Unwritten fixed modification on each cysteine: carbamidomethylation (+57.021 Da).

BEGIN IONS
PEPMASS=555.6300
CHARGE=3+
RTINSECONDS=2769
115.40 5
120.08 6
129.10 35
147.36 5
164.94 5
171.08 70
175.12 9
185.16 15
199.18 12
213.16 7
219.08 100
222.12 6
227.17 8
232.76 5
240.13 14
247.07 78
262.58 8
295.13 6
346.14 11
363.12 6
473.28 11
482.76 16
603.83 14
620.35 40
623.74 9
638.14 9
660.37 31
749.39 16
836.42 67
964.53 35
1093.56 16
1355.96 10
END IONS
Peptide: DMVILEKSEFANLR
Probability correct: 0.90
Next best: nothing close
Chemical formula: C73H121N19O23S
Theoretical neutral mass: 1663.8603 Da
Mass error: +4.7 ppm
Matched intensity: 72%
Taxon: Homo sapiens
Neutral mass: 1663.868 Da
Order taken from the database: D1-M2, A11-L13
Fragment matches: 219.08 a2, 247.07 b2, 836.42 y7, 620.35 y5, 964.53 y8, 660.37 y11++, 1093.56 y9, 749.39 y6, 482.76 y8++, 185.16 internal VI-CO, 603.83 y10++, 199.18 internal IL-CO, 473.28 y4, 346.14 b3, 175.12 y1, 227.17 internal IL, 213.16 internal VI, 120.08 imm F

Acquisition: Species of origin: Homo sapiens. The protease used was trypsin. Fragmentation: HCD.